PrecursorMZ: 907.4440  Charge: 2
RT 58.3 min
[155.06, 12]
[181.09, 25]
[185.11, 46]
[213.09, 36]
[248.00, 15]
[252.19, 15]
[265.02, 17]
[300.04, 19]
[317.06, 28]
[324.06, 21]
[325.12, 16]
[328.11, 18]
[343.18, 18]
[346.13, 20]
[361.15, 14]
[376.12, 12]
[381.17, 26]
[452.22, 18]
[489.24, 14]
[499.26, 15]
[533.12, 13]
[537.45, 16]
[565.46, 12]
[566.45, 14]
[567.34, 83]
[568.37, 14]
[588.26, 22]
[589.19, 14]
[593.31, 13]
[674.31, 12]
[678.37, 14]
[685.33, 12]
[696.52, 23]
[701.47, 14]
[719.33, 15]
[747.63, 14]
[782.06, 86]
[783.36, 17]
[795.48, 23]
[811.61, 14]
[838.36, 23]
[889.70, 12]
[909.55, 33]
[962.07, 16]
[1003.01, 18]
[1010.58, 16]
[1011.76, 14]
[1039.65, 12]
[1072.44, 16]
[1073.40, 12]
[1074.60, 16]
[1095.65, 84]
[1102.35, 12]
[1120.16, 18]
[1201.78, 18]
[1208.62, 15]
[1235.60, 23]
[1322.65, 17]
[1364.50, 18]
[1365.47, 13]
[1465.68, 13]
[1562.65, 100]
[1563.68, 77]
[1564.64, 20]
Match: EYAQNIWNVEPSDLK[+8.0142] (high, 99%)
Share of listed intensity explained: 26%
Bond coverage: 8 of 14
Protein match: Glycogen phosphorylase, liver form (PYGL, P06737)
Organism: Homo sapiens
Order not fixed by the main ion series: E1-Q4, P11-L14
Annotation: 1095.65 [y9+], 567.34 [y5+], 909.55 [y8+], 696.52 [y6+], 795.48 [y7+], 588.26 [b5-H2O+], 346.13 [b3-H2O+], 1322.65 [y11+], 1208.62 [y10+], 719.33 [b6+], 568.37 [y5+ iso1], 701.47 [b6-H2O+], 678.37 [y6-H2O+], 155.06 [y1+]

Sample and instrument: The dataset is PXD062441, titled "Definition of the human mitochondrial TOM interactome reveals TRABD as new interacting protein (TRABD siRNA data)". Sample: Homo sapiens. Peptides were produced with trypsin as the protease. Instrument = Orbitrap Ascend; fragmentation = HCD. Fragment masses are of low resolution, good to about 0.5 m/z.